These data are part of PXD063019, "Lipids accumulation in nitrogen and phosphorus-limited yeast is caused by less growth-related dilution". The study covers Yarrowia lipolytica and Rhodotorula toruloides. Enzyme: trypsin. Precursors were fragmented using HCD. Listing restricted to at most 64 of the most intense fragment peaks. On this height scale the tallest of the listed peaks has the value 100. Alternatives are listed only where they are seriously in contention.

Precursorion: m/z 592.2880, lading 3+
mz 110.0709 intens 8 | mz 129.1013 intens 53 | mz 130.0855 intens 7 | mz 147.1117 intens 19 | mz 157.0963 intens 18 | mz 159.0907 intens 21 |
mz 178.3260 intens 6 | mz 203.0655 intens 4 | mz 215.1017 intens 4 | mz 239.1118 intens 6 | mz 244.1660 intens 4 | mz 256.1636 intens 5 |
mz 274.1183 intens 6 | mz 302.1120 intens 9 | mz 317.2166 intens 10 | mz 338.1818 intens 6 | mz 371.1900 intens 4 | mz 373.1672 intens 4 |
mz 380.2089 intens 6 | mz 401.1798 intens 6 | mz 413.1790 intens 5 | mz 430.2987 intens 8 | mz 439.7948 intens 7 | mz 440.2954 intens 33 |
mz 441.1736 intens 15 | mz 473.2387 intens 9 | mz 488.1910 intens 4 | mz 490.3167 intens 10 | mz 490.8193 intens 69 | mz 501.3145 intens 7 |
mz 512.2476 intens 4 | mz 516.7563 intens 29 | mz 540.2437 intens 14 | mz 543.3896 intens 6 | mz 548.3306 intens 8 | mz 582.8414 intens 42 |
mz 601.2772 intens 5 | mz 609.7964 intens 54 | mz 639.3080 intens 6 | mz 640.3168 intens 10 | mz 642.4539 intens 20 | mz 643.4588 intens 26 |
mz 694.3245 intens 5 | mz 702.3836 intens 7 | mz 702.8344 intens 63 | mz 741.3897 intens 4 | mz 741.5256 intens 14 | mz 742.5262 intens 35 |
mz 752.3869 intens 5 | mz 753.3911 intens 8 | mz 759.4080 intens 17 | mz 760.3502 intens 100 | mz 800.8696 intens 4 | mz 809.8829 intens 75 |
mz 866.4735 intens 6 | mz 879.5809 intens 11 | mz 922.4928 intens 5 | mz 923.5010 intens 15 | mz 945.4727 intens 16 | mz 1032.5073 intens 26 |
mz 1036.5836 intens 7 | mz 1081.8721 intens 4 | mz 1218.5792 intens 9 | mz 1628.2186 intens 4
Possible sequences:
- GVVDWWSGEGGGSPTRK, 0.99
Mods: none
Mass error: -0.7 ppm
Cleavages seen: 10 of 16
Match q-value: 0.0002
Observed mass: 1773.842 Da
What each peak is: 129.1013 -> a(2), 130.0855 -> y(1)-NH3, 147.1117 -> y(1), 157.0963 -> b(2), 159.0907 -> imm W, 215.1017 -> internal-VD, 256.1636 -> b(3), 274.1183 -> internal-WS, 302.1120 -> internal-DW, 371.1900 -> b(4), 373.1672 -> internal-WW, 380.2089 -> y(8)++, 401.1798 -> internal-VDW, 473.2387 -> y(10)++, 488.1910 -> internal-DWW, 501.3145 -> y(4), 516.7563 -> y(11)++, 601.2772 -> y(12)-NH3++, 609.7964 -> y(12)++, 694.3245 -> y(13)-NH3++, 702.3836 -> y(7), 702.8344 -> y(13)++, 741.3897 -> y(8)-H2O, 759.4080 -> y(8), 760.3502 -> y(14)++, 800.8696 -> y(15)-H2O++, 809.8829 -> y(15)++, 945.4727 -> y(10), 1032.5073 -> y(11), 1218.5792 -> y(12)
Looks chimeric with: SDTHVVLLGLK/2 at m/z 591.35, with 203.0655 -> b(2), 317.2166 -> y(3), 430.2987 -> y(4), 441.1736 -> b(4), 540.2437 -> b(5), 639.3080 -> b(6), 642.4539 -> y(6), 741.5256 -> y(7), 752.3869 -> b(7), 922.4928 -> b(9)